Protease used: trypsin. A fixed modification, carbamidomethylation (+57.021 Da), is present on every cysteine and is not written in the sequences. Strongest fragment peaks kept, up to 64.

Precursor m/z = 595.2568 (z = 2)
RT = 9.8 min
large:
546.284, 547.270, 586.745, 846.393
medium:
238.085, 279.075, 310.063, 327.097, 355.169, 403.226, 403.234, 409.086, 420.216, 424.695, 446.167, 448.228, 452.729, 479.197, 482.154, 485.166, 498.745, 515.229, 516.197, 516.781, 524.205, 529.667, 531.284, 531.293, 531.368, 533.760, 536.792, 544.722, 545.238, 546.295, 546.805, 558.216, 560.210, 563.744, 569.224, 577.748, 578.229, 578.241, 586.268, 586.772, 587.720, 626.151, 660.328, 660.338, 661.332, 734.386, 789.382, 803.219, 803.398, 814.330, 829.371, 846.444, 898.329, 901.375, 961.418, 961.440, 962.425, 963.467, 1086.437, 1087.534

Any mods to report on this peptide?
No, none to report.

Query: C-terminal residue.
R, arginine.

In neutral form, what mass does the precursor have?
The neutral mass is 1188.499 Da, from (m/z − 1.00728) × 2.

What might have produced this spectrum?
NNDGEEQEVR
Chance of being right: 0.99

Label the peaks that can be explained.
403.23 → y(3)+
531.29 → y(4)+
660.33 → y(5)+
789.38 → y(6)+
846.39 → y(7)+
961.42 → y(8)+
829.37 → y(7)-NH3+
327.10 → b(3)-NH3+
898.33 → b(8)-H2O+
586.75 → p-NH3++

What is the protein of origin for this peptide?
Golgi integral membrane protein 4 (GOLIM4, O00461), residues 652 to 661.

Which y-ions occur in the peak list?
y3, y4, y5, y6, y7 and y8.